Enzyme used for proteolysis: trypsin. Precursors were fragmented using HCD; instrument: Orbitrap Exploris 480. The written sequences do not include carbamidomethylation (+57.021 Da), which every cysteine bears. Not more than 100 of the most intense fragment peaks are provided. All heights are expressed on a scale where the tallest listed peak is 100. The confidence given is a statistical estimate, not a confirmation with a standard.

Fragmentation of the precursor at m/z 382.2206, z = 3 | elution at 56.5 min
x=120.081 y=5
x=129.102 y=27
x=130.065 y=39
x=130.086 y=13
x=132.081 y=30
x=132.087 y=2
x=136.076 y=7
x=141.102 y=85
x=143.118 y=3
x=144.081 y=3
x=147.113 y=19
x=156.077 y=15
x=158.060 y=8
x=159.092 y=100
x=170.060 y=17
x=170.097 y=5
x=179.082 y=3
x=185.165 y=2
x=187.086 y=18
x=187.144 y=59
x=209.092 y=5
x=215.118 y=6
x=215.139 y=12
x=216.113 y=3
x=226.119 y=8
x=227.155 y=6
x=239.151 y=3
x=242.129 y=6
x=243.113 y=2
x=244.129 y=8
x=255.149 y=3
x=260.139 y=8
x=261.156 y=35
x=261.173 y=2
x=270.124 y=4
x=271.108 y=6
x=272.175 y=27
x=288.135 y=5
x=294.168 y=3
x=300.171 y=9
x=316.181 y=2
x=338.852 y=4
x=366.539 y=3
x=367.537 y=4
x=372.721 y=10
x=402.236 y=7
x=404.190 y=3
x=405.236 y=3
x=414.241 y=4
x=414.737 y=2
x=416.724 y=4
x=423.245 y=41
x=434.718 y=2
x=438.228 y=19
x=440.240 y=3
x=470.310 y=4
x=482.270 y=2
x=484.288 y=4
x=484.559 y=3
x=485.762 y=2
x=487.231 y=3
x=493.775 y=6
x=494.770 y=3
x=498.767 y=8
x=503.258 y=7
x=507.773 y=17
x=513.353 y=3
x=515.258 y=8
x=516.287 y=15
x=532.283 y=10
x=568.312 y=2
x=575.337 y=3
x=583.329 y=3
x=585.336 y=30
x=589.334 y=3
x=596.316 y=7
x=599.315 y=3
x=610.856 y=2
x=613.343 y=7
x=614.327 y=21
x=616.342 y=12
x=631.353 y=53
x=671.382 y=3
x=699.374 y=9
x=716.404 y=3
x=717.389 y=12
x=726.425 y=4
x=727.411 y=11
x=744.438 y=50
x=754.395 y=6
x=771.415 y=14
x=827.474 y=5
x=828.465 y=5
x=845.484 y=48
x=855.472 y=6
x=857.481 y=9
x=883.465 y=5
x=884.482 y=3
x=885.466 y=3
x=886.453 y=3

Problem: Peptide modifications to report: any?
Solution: No reportable modification.

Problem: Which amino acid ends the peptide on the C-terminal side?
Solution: That is lysine (K).

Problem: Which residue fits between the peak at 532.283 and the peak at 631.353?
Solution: The step is 99.070; valine (V) has residue mass 99.068 and matches it.

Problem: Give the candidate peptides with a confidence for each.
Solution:
1) LWTLVRDNK (secure)

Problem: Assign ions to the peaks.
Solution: 129.102: y1-H2O; 130.086: y1-NH3; 147.113: y1; 159.092: immonium W; 187.144: internal TL-CO; 215.139: internal TL; 244.129: y2-NH3; 260.139: internal WT-CO; 261.156: y2; 270.124: internal WT-H2O; 272.175: a2; 288.135: internal WT; 300.171: b2; 316.181: y5(2+); 372.721: y6(2+); 414.241: y7-H2O(2+); 414.737: y7-NH3(2+); 423.245: y7(2+); 470.310: internal TLVR; 484.288: internal LVRD; 507.773: y8-NH3(2+); 515.258: y4-NH3; 516.287: y8(2+); 532.283: y4; 613.343: y5-H2O; 614.327: y5-NH3; 631.353: y5; 726.425: y6-H2O; 727.411: y6-NH3; 744.438: y6; 827.474: y7-H2O; 828.465: y7-NH3; 845.484: y7